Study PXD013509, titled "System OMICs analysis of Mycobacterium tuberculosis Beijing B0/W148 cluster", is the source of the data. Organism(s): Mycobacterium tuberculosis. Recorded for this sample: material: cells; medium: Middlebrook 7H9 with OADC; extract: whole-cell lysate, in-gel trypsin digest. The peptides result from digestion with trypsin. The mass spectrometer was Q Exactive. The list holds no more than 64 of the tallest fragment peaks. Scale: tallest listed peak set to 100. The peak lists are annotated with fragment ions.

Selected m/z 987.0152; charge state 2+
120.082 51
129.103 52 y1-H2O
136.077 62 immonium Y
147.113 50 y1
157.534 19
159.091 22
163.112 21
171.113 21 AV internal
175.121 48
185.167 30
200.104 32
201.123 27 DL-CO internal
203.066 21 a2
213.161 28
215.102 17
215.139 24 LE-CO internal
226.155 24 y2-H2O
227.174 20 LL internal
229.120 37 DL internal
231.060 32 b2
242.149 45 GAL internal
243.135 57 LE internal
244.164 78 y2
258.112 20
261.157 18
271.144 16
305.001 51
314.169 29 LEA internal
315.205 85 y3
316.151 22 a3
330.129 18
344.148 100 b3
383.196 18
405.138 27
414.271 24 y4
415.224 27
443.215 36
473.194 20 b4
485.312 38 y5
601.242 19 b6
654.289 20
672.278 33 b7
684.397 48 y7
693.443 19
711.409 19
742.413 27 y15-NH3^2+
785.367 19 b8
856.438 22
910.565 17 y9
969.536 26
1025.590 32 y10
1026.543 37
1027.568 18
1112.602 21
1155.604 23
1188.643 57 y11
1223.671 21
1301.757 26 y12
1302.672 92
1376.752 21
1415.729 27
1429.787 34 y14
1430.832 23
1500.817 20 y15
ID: DDLEAGALYDLLAQAVAPK
Confidence: almost certain, 99%
Other candidates: none found
Modifications: none; Calculated mass: 1972.0153 Da; Precursor error: +0.3 ppm; Matched intensity: 57%; Bond coverage: 15 of 18; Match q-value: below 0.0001; Protein's organism: Mycobacterium tuberculosis